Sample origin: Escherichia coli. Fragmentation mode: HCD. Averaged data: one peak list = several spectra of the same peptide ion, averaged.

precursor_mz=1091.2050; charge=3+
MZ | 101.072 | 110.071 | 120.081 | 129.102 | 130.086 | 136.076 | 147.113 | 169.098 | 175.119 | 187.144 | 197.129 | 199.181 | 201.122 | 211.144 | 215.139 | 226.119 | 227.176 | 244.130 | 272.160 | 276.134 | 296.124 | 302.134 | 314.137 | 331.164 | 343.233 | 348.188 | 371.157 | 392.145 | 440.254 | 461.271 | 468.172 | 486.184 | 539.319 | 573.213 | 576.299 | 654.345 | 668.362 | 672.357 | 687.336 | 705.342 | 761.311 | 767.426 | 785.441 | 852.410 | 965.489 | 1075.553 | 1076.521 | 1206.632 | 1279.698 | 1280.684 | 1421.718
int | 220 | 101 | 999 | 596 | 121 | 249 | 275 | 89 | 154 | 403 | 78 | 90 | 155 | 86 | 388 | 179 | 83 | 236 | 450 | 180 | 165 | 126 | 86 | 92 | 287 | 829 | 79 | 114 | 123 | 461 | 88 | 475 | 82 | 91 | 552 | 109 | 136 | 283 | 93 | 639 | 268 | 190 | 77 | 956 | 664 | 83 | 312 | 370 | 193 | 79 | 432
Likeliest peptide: TLGVSVDIFASPSEGDFQSQLQLFEDLSNK (strong, 90%)
PTMs: none | Protein: D-allose-binding periplasmic protein (alsB, P39265) | Order not fixed by the main ion series: T1-L2, V4-D7, F9-Q18, S19-Q20, L21-Q22, S28-N29
Annotated peaks:
101.072	Imm-Q
120.081	Imm-F
129.102	y1-H2O
130.086	y1-NH3
147.113	y1
187.144	a2
197.129	b2-H2O
201.122	internal LS
215.139	b2
244.130	y2-NH3
272.160	b3
276.134	internal FQ
296.124	internal PSE-H2O
302.134	internal SVD
314.137	internal PSE
331.164	y3-NH3
348.188	y3
371.157	internal PSEG
392.145	internal FED
440.254	b5-H2O
461.271	y4
486.184	internal PSEGD
539.319	b6-H2O
576.299	y5
654.345	b7-H2O
672.357	b7
687.336	y6-H2O
705.342	y6
767.426	b8-H2O
785.441	b8
852.410	y7
965.489	y8
1076.521	y9-NH3
1206.632	y10
1421.718	y12